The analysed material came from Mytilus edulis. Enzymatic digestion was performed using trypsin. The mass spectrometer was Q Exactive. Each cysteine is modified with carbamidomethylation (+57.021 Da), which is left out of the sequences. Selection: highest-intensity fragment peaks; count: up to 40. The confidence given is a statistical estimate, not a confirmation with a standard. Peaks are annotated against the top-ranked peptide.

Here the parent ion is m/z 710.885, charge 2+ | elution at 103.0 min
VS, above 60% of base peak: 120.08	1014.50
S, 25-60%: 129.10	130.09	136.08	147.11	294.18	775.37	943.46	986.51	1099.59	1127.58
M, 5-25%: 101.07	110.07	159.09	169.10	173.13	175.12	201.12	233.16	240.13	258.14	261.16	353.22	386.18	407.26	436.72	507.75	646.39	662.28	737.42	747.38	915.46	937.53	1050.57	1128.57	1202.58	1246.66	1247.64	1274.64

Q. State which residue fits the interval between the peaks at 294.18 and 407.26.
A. The spacing of 113.08 matches leucine or isoleucine (L/I), whose residue mass is 113.08.

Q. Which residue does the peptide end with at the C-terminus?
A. Lysine (K)

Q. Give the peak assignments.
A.
147.11 → y1 +K
294.18 → y2 +F
407.26 → y3 +L
646.39 → y6 +PAA
386.18 → b3 +RND
662.28 → b5 +EF
775.37 → b6 +L
436.72 → b7++ +P
943.46 → b8 +A
1014.50 → b9 +A
507.75 → b9++
1127.58 → b10 +L
1274.64 → b11 +F
129.10 → y1-H2O
130.09 → y1-NH3
1246.66 → y11-H2O
747.38 → a6
915.46 → a8
986.51 → a9
1099.59 → a10
169.10 → PA internal
233.16 → FL-CO internal
240.13 → PAA internal
261.16 → FL internal
353.22 → LPAA internal
120.08 → imm F

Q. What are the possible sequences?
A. RNDEFLPAALFK (confident)

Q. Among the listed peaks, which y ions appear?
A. y1, y2, y3 and y6.

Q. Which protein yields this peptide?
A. TMBIM6 (MEDL_43497, A0A8S3TB11), residues 7 to 18.